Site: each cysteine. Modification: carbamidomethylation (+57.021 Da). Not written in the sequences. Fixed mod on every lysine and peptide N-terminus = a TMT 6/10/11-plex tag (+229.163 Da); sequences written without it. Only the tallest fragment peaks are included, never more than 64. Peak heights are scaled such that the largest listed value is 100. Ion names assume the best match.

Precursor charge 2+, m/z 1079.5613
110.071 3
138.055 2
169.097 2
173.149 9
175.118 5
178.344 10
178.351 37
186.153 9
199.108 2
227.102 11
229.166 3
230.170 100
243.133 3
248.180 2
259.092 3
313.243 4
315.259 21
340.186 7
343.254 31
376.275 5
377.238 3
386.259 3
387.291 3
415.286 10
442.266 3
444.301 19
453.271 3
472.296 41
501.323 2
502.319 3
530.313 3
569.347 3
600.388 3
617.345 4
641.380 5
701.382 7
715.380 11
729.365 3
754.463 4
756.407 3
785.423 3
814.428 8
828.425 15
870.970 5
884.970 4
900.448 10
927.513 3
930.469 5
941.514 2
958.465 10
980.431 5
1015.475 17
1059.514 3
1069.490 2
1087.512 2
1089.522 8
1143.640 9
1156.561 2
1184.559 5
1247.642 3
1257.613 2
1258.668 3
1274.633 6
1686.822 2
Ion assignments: 729.365 -> y6 | 1143.640 -> y8 +GK | 1258.668 -> y9 +D | 1686.822 -> y13 | 343.254 -> b1 +L | 472.296 -> b2 +E | 569.347 -> b3 +P | 785.423 -> b5 +SE | 900.448 -> b6 +D | 1015.475 -> b7 +D | 715.380 -> b9^2+ +GK | 828.425 -> b11^2+ +PE | 884.970 -> b12^2+ +L | 941.514 -> b13^2+ +L | 259.092 -> y2-18 | 315.259 -> a1 | 444.301 -> a2 | 340.186 -> PEL internal | 453.271 -> PELL internal | 530.313 -> DGK internal | 641.380 -> GKPE internal | 230.170 -> cleaved tag
Plausible peptides:
1. LEPSEDDGKPELLEE | 0.99
Elemental formula: C88[13C]8H154N18[15N]2O35
Precursor mass error: -0.7 ppm
Cleavages seen: 10 of 14
Protein: Versican core protein (VCAN, P13611)
Observed mass: 2157.108 Da
Cleavage: one end was not made by the enzyme
Order taken from the database: S4-E5, G8-K9, P10-E11

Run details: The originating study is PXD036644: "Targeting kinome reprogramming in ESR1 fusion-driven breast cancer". The study covers Homo sapiens and Mus musculus. The sample: material: patient-derived xenograft tumor; clinical group: ER-positive breast cancer; fraction: 05. Enzyme: trypsin. Run on LTQ Orbitrap, fragmented with HCD.